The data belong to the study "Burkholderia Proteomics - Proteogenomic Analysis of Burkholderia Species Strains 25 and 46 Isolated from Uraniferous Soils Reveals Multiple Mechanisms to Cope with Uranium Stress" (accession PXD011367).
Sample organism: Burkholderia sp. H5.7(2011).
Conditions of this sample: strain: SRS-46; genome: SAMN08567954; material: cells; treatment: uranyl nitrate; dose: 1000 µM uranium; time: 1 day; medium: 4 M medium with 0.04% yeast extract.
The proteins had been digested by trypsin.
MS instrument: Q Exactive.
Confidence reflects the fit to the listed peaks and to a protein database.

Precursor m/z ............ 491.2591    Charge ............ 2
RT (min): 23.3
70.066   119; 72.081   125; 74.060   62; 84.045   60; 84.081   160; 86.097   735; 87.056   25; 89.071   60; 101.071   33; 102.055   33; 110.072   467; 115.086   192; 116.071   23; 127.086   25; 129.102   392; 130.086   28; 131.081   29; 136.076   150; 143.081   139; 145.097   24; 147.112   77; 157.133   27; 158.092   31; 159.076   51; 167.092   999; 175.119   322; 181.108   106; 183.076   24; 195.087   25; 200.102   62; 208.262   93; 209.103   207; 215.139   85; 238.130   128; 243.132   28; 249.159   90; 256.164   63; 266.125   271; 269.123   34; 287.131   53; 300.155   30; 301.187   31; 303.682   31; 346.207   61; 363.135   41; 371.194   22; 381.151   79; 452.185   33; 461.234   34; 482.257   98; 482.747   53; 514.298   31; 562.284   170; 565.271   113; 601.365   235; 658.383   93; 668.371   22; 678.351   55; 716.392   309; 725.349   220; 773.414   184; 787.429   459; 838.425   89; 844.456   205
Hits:
  H[+57.0215]ADALIER, 75%
  [+57.0215]-HADALIER, 10%
Localization is not certain.
Observed mass: 980.504 Da
Peak assignments, taking the likeliest candidate:
167.09	a1+
86.10	Imm-L/I
110.07	Imm-H
787.43	y7+
175.12	y1+
716.39	y6+
266.13	b2+
601.37	y5+
238.13	a2+
565.27	b5+
482.26	parent-H2O++
215.14	internal IE-CO
381.15	b3+
84.05	Imm-E-H2O
678.35	b6+
287.13	y2-NH3+
482.75	parent-NH3++
102.06	Imm-E
452.19	b4+
301.19	y5++
158.09	y1-NH3+
300.16	internal DAL
243.13	internal IE
371.19	internal ADAL